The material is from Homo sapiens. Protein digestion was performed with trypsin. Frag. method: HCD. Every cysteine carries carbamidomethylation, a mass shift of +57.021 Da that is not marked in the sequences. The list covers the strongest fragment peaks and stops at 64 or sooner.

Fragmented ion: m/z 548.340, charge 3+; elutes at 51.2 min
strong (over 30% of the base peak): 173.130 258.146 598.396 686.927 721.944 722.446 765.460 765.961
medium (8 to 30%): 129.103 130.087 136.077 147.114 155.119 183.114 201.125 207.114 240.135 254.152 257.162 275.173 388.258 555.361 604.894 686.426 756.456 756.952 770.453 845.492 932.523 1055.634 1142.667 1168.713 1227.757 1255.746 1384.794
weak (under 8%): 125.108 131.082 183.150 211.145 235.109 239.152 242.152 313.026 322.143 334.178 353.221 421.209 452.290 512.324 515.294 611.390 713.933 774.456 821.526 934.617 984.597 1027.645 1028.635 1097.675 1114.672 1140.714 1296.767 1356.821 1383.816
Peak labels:
  147.11 y1 +K
  275.17 y2 +Q
  388.26 y3 +L
  598.40 y5 +PL
  555.36 y9++
  604.89 y10++ +V
  686.43 y11++ +Y
  721.94 y12++ +A
  765.46 y13++ +S
  201.13 b2 +LS
  1142.67 b10
  1255.75 b11 +L
  129.10 y1-H2O
  130.09 y1-NH3
  257.16 y2-H2O
  258.15 y2-NH3
  756.46 y13-H2O++
  756.95 y13-NH3++
  183.11 b2-H2O
  254.15 b3-H2O
  173.13 a2
  1114.67 a10
  1227.76 a11
  183.15 internal PL-CO
  207.11 internal AY-CO
  211.15 internal PL
  235.11 internal AY
  242.15 internal LQ
  322.14 internal SAY
  334.18 internal AYV
  421.21 internal SAYV
  452.29 internal PLLQ
  512.32 internal IRLE
  136.08 imm Y
  686.93 y11++ isotope
  722.45 y12++ isotope
  765.96 y13++ isotope
Plausible peptides:
1. LSAYVIRLEPLLQK | 0.90
2. LSAYVLRLEPLLQK | 0.10
These differ only by I and L, which have the same mass.
Calculated mass: 1641.9818 Da
Explained intensity: 81%
Backbone bonds with an ion: 10 of 13
Precursor neutral mass: 1641.998 Da
Order taken from the database: I6-E9